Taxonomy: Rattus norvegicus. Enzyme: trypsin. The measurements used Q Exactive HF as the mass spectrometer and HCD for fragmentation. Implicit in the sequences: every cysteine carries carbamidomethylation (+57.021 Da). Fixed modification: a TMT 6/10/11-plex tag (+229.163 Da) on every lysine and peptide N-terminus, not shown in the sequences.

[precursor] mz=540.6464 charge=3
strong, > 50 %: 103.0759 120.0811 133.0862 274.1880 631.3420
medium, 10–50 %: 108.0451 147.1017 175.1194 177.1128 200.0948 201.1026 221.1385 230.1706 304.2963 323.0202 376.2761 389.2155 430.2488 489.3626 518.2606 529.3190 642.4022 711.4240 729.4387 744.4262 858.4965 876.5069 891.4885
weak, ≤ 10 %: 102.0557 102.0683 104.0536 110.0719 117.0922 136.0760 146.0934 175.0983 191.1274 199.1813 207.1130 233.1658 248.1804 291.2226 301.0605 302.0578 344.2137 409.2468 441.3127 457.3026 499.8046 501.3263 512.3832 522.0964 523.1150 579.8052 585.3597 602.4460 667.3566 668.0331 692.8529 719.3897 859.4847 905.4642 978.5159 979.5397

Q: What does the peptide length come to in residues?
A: Number of residues: 12.

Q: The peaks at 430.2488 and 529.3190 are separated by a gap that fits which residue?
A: The distance between the peaks is 99.0702, which fits the residue mass of valine (V), 99.0684.

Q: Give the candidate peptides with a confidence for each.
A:
#1 AEVLSFILEDVR (99%)

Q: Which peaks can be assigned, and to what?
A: 102.0557 = imm. E, 120.0811 = imm. F, 175.1194 = y1, 230.1706 = whole tag, 274.1880 = y2, 389.2155 = y3, 430.2488 = b2, 501.3263 = a3, 518.2606 = y4, 529.3190 = b3, 631.3420 = y5, 642.4022 = b4, 711.4240 = b5-H2O, 729.4387 = b5, 744.4262 = y6, 858.4965 = b6-H2O, 876.5069 = b6, 891.4885 = y7, 978.5159 = y8

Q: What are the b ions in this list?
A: b2, b3, b4, b5 and b6.

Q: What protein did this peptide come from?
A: Symplekin scaffold protein (Sympk, A0A0G2K1E5), residues 720 to 731.